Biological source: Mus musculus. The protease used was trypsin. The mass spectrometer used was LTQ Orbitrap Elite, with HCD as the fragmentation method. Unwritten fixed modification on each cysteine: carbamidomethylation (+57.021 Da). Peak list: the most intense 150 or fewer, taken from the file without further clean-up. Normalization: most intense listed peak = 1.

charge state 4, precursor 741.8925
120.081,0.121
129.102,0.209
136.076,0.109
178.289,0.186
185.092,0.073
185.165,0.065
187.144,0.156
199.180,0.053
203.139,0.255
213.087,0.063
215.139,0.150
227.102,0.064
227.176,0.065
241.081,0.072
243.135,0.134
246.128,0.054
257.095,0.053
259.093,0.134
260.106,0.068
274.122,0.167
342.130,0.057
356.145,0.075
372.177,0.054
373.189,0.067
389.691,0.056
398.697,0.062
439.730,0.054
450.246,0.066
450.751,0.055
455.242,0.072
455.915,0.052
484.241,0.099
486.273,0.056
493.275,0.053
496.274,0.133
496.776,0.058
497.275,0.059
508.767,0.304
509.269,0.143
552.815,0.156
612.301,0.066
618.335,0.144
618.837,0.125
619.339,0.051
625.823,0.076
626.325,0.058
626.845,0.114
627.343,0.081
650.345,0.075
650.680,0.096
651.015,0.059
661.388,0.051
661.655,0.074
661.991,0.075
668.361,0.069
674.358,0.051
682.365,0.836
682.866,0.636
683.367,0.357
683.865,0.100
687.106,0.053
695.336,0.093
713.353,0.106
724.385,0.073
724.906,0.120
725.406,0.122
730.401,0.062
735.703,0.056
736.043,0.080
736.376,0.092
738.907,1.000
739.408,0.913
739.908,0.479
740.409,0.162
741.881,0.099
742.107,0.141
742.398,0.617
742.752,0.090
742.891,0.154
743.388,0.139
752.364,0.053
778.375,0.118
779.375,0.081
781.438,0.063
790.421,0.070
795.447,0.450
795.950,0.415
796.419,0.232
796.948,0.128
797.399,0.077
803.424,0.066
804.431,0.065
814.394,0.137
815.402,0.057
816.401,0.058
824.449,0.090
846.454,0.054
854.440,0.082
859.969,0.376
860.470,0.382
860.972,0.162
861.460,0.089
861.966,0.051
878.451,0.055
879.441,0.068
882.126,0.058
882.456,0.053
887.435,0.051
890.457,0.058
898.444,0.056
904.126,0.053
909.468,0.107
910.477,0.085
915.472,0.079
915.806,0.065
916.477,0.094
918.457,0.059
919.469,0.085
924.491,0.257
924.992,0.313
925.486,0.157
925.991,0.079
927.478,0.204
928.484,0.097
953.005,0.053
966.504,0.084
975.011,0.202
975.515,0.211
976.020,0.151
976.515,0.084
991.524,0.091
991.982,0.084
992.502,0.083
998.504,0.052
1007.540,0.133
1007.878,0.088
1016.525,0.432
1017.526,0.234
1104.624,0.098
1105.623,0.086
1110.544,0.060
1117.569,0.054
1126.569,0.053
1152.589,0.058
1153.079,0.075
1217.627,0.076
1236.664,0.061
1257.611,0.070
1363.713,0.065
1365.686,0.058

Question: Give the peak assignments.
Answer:
mz,ion
203.139,y2 +IA
661.388,y6
790.421,y7 +E
919.469,y8 +E
1016.525,y9 +P
508.767,y9^2
1117.569,y10 +T
274.122,b2 +IC
878.451,b7
439.730,b7^2
496.274,b8^2 +L
1104.624,b9 +I
552.815,b9^2
618.335,b10^2 +M
1363.713,b11 +Q
682.365,b11^2
455.242,b11^3
738.907,b12^2 +L
795.447,b13^2 +L
859.969,b14^2 +E
924.491,b15^2 +E
975.011,b16^2 +T
650.345,b16^3
1152.589,b19^2 +PEE
998.504,y9-18
730.401,b12-17^2
915.472,b15-18^2
966.504,b16-17^2
246.128,a2
187.144,internal TI-28
199.180,internal LI-28
215.139,internal TI
227.102,internal PE
227.176,internal LI
241.081,internal EE-18
243.135,internal EL
259.093,internal EE
260.106,internal MQ
356.145,internal PEE
372.177,internal LEE
373.189,internal IMQ
484.241,internal PEEK
486.273,internal LIMQ
493.275,internal LHEL
612.301,internal PEEKQ
496.776,b8^2 isotope
497.275,b8^2 2nd isotope
509.269,y9^2 isotope
618.837,b10^2 isotope
619.339,b10^2 2nd isotope
650.680,b16^3 isotope
651.015,b16^3 2nd isotope
682.866,b11^2 isotope
683.367,b11^2 2nd isotope
683.865,b11^2 3rd isotope
739.408,b12^2 isotope
739.908,b12^2 2nd isotope
740.409,b12^2 3rd isotope
795.950,b13^2 isotope
860.470,b14^2 isotope
860.972,b14^2 2nd isotope
924.992,b15^2 isotope
925.486,b15^2 2nd isotope
925.991,b15^2 3rd isotope
975.515,b16^2 isotope
976.020,b16^2 2nd isotope
976.515,b16^2 3rd isotope
1017.526,y9 isotope
1105.623,b9 isotope

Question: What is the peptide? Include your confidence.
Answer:
* ICKPLHELIMQLLEETPEEKQTTIA (99%)

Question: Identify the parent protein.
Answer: Platelet-activating factor acetylhydrolase IB subunit alpha2 (Pafah1b2, Q61206), residues 205 to 229.

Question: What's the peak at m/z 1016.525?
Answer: Identity of m/z 1016.525: y9 - the last 9 residues (PEEKQTTIA), charge 1+.

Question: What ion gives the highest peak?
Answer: Identity of m/z 738.907: b12^2 - the first 12 residues (ICKPLHELIMQL), charge 2+.

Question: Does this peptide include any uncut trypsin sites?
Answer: Cleavage did not occur after K20; the total is 1.